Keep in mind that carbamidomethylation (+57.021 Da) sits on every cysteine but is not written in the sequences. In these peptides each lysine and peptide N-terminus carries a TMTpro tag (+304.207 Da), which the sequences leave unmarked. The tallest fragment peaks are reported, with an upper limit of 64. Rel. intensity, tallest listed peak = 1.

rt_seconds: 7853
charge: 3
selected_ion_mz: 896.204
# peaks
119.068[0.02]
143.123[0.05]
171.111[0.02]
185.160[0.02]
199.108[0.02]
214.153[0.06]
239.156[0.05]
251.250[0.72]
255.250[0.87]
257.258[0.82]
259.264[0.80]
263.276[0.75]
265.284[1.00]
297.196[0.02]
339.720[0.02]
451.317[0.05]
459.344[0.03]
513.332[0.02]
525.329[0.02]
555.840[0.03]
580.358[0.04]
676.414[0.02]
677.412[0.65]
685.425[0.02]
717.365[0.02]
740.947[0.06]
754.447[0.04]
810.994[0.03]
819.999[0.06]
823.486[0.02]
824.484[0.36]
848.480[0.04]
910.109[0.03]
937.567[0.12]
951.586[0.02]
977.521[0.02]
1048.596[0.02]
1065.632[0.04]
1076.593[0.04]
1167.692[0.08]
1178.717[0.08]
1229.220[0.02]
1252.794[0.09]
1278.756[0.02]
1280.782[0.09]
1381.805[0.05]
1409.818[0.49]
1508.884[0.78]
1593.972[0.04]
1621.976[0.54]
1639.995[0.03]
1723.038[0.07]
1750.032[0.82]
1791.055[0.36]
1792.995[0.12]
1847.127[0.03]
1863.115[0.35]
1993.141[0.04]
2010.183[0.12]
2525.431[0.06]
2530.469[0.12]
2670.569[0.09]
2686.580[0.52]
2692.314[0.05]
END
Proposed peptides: {"KSQASGIEVIQLFPEK": 0.99}
PTMs: only the fixed ones
Formula: C104[13C]21H207N23[15N]6O34
Calculated monoisotopic mass: 2685.5887 Da
Share of listed intensity explained: 43%
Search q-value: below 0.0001
Residues the ladder does not order: K1-S5
Fragment matches: y1 (451.317), y2 (580.358), y3 (677.412), y4 (824.484), y5 (937.567), y6 (1065.632), y7 (1178.717), b5²⁺ (555.840), b6 (1167.692), b7 (1280.782), b8 (1409.818), b9 (1508.884), b10 (1621.976), b11 (1750.032), b12 (1863.115), b13 (2010.183), y6-NH3 (1048.596), y12-H2O²⁺ (823.486), b13-NH3 (1993.141), a10 (1593.972), parent (2686.580)

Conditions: The sample derives from Cricetulus griseus. Conditions of this sample: run type: fraction series; strain: CHO-K1 GS; material: cells; extract: tryptic peptides, high pH reversed-phase fraction; fraction: fraction 4. Digestion was done with trypsin. MS used: timsTOF Pro.